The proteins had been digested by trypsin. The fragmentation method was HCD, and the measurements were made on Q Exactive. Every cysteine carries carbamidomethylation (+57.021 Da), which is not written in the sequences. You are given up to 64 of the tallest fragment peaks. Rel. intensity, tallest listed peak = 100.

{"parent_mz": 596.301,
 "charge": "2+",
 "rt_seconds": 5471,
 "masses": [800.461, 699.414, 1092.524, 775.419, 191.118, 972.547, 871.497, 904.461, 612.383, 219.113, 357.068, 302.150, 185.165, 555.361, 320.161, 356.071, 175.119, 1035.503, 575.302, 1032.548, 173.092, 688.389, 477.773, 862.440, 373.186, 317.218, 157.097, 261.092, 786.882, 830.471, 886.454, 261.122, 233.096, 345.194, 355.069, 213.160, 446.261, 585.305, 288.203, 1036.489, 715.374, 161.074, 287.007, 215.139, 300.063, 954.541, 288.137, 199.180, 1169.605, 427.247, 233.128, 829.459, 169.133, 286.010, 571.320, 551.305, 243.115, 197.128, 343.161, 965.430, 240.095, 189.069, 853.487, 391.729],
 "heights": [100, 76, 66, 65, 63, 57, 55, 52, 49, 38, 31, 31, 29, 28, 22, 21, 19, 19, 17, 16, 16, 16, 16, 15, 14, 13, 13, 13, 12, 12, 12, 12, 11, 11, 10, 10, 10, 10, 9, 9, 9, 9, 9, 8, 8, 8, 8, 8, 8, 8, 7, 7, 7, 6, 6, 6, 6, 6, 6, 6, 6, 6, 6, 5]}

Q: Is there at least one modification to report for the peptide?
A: No, nothing to report.

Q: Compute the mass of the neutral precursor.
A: 1190.587 Da = 2 × (m/z − 1.00728).

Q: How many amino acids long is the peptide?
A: It has 11 residues.

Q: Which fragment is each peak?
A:
  317.218 y3
  446.261 y4
  575.302 y5
  688.389 y6
  775.419 y7
  904.461 y8
  1035.503 y9
  1092.524 y10
  157.097 b2
  288.137 b3
  886.454 y8-H2O

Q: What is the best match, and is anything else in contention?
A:
1. VGMESIEEGIK	0.99